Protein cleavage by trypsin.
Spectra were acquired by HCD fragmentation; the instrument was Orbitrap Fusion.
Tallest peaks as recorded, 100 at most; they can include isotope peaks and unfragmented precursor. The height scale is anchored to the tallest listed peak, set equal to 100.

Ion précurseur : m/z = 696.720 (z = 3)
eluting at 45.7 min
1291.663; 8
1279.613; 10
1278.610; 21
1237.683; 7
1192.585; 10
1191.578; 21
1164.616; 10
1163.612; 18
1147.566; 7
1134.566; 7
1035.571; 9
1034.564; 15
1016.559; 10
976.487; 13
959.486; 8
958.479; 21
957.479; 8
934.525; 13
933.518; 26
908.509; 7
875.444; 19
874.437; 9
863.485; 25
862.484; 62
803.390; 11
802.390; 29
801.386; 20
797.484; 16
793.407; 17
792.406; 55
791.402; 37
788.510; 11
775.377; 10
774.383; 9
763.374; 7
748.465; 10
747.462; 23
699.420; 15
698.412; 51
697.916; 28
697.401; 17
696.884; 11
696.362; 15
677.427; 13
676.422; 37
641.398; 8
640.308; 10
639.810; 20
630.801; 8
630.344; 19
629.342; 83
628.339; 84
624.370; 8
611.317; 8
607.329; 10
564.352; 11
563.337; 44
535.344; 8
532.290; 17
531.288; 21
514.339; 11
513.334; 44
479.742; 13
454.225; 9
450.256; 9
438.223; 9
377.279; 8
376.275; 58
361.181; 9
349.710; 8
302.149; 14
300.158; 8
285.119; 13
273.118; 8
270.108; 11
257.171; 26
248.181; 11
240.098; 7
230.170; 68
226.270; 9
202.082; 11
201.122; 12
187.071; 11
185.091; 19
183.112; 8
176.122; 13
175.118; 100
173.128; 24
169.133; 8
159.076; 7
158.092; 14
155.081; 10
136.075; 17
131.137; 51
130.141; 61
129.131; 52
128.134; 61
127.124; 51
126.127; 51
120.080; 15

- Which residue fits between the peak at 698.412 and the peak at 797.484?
  The distance between the peaks is 99.072, which fits the residue mass of valine (V), 99.068.

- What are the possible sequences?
  [TMT6plex]-YGILADATEQVGQHK[TMT6plex] (firm, 99%)

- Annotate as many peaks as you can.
    126.127 reporter
  127.124 reporter
  128.134 reporter
  129.131 reporter
  130.141 reporter
  131.137 reporter
  136.075 Y immonium
  230.170 intact tag
  257.171 y2^2
  349.710 y4^2
  376.275 y1
  377.279 y1 iso1
  450.256 b2
  513.334 y2
  514.339 y2 iso1
  535.344 a3
  563.337 b3
  624.370 y3-NH3
  676.422 b4
  677.427 b4 iso1
  698.412 y4
  699.420 y4 iso1
  747.462 b5
  748.465 b5 iso1
  797.484 y5
  862.484 b6
  863.485 b6 iso1
  908.509 y6-NH3
  933.518 b7
  934.525 b7 iso1
  1016.559 b8-H2O
  1034.564 b8
  1035.571 b8 iso1
  1163.612 b9
  1164.616 b9 iso1
  1291.663 b10

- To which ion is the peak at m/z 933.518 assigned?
  The peak at m/z 933.518 is assigned to b7, which represents the first 7 residues (YGILADA), charge 1+.